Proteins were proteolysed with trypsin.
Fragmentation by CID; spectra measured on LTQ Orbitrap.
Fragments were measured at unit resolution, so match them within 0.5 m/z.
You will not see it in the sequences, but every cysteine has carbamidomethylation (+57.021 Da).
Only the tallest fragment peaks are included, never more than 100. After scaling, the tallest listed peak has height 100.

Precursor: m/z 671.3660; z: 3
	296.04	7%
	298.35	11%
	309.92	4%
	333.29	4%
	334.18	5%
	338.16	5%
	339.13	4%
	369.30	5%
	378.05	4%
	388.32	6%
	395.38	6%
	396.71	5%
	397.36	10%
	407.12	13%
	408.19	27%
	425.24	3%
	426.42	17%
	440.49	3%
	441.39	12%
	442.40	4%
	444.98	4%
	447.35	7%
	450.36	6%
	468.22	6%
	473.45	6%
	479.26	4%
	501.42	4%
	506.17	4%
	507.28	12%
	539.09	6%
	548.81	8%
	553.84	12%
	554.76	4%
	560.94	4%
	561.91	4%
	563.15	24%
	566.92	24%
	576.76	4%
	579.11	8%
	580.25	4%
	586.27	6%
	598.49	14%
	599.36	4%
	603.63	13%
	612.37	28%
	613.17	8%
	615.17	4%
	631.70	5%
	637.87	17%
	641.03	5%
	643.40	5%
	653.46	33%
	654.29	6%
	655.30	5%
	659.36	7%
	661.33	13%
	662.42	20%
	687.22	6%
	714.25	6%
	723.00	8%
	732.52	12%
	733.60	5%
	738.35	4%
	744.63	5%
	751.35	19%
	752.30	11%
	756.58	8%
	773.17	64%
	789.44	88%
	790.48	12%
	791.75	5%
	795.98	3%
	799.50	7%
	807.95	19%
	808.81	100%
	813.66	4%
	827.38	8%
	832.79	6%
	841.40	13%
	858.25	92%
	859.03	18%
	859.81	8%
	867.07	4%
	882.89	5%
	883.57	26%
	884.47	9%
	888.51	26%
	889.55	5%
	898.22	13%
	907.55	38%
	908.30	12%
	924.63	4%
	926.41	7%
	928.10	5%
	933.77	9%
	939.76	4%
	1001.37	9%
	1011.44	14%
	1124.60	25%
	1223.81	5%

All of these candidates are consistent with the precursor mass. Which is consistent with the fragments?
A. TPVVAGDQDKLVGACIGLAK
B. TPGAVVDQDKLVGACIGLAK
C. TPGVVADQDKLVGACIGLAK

Selected: A, TPVVAGDQDKLVGACIGLAK.

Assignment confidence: 99%
What each peak is: 388.32 (y4); 661.33 (y6); 732.52 (y7); 789.44 (y8); 888.51 (y9); 773.17 (y15^2); 808.81 (y16^2); 858.25 (y17^2); 907.55 (y18^2); 637.87 (y19^3); 397.36 (b4); 468.22 (b5); 1011.44 (b10); 1124.60 (b11); 563.15 (b11^2); 1223.81 (b12); 841.40 (b17^2); 898.22 (b18^2); 933.77 (b19^2); 643.40 (y6-18); 507.28 (b6-18); 751.35 (b8-17); 553.84 (b11-18^2); 612.37 (b12^2 or a7); 733.60 (y7 isotope); 752.30 (b8-17 isotope); 790.48 (y8 isotope); 889.55 (y9 isotope)